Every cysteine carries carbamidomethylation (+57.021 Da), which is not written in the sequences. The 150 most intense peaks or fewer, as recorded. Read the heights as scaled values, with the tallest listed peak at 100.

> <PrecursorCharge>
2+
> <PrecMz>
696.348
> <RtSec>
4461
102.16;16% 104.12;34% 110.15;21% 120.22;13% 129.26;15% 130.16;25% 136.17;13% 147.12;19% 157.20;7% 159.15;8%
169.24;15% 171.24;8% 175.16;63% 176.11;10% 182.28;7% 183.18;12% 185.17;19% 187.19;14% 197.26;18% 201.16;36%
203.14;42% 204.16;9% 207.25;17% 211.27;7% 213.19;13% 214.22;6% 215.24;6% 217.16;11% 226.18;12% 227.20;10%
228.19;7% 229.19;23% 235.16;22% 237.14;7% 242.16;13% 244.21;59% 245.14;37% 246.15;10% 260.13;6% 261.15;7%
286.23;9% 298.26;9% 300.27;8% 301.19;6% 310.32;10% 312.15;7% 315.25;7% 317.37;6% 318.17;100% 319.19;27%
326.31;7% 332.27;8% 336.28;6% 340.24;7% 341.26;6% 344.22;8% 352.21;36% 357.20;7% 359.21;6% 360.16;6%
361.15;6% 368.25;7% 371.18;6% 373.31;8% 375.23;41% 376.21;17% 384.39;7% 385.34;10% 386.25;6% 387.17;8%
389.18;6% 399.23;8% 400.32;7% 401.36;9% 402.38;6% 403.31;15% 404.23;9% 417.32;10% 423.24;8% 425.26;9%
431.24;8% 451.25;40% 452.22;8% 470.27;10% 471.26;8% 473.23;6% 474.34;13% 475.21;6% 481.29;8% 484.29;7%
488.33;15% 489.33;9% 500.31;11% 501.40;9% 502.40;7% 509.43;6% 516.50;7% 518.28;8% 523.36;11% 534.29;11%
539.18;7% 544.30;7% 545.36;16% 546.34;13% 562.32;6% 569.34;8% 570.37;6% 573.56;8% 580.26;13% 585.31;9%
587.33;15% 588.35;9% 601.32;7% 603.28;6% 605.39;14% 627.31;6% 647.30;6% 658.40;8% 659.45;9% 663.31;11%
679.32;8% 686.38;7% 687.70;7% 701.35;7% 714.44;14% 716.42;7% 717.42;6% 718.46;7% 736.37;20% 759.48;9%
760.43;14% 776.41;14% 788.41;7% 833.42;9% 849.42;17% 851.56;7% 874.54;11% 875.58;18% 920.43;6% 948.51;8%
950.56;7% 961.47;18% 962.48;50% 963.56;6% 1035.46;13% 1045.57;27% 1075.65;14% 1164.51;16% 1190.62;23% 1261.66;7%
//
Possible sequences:
* MADLSDTLAVMPK, probability 99%
Mods: none; Calculated monoisotopic mass: 1390.6836 Da; Intensity explained: 26%; Residues the ladder does not order: M1-A2
Explained peaks: b3 318.17 | a2 175.16 | y2 244.21 | b2 203.14 | y3 375.23 | y1-NH3 130.16 | b2-H2O 185.17 | y1 147.12 | y9 961.47 | y5 545.36 | a4 403.31 | y4 474.34 | y2-H2O 226.18 | y8 874.54 | b5-H2O 500.31 | y7 759.48 | b5 518.28 | y9^2+ 481.29 | b4 431.24 | y6 658.40 | y3-H2O 357.20 | b7-H2O 716.42

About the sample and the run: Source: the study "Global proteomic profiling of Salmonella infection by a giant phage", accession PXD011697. Recorded for this sample: organism: Salmonella enterica serovar Typhimurium; material: cells; medium: M9CA medium with glucose. Protease used: trypsin. Analysis was carried out on Orbitrap Fusion Lumos. Fragment m/z values are accurate only to about 0.5.